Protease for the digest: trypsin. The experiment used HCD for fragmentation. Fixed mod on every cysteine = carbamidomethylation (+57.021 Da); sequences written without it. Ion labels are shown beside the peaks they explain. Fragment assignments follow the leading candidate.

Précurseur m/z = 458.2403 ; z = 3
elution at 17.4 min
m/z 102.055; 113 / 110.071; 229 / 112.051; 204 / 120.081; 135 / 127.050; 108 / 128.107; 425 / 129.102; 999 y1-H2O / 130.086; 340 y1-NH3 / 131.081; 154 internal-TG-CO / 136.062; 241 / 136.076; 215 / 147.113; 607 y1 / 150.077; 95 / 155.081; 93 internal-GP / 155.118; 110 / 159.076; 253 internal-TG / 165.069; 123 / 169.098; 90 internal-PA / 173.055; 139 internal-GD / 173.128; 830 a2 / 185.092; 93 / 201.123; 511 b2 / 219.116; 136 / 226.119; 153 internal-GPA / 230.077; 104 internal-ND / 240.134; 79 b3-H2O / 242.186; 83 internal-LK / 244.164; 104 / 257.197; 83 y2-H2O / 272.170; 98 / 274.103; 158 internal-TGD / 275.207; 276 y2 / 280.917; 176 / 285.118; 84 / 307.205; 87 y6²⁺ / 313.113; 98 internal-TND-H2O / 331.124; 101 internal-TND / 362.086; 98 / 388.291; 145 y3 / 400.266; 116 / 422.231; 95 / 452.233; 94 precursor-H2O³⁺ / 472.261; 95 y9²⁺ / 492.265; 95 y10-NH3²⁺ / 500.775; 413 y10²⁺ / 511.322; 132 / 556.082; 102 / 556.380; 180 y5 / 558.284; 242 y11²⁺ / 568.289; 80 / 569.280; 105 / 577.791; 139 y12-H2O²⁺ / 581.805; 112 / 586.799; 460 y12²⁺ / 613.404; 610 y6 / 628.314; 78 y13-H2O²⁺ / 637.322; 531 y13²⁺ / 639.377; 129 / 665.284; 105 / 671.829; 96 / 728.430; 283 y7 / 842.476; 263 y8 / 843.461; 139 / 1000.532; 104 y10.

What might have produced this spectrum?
{"VTGDGTNDGPALKK": "99%"}